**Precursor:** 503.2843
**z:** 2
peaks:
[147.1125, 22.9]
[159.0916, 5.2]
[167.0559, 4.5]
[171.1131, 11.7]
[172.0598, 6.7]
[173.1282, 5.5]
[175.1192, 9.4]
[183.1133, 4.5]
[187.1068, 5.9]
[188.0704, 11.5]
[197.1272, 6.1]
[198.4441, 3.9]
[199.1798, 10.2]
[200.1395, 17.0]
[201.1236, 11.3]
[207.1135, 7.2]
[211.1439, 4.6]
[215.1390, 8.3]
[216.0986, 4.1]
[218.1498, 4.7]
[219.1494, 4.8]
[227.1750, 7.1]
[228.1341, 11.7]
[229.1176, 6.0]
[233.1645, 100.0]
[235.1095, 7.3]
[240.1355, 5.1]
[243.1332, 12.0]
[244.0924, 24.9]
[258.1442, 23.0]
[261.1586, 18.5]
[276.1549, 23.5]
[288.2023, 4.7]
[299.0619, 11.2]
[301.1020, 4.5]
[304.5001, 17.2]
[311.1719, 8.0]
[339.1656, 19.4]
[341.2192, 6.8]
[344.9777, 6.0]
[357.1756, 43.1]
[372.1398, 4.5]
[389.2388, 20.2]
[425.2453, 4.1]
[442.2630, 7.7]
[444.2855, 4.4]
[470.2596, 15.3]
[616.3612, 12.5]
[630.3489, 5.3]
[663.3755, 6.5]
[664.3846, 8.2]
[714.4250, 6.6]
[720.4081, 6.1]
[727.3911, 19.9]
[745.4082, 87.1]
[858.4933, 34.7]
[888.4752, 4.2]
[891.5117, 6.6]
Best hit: FLENLLEK (firm)
PTMs: none
Monoisotopic mass: 1004.5542 Da
Precursor error: -0.2 ppm
Backbone bonds with an ion: 6 of 7
Protein match: DnaJ homolog subfamily C member 13 (DNAJC13, O75165)
Protein positions: 507-514
Order taken from the database: N4-L5
Annotated peaks: 147.1125 y1, 276.1549 y2, 389.2388 y3, 616.3612 y5, 745.4082 y6, 858.4933 y7, 261.1586 b2, 258.1442 y2-H2O, 727.3911 y6-H2O, 233.1645 a2, 199.1798 internal-LL-CO, 200.1395 internal-NL-CO, 215.1390 internal-LE-CO, 216.0986 internal-EN-CO, 227.1750 internal-LL, 228.1341 internal-NL, 243.1332 internal-LE, 244.0924 internal-EN, 339.1656 internal-LEN-H2O, 341.2192 internal-NLL, 357.1756 internal-LEN, 470.2596 internal-LENL

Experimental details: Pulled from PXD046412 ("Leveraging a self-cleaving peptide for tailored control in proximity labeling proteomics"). organism=Homo sapiens. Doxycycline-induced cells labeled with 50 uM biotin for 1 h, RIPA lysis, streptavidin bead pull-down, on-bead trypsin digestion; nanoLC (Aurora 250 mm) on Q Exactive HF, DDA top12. Proteolysis: trypsin. Data acquired on Q Exactive HF. The peak lists were processed by MaxQuant, which moves fragments of known charge to their 1+ m/z.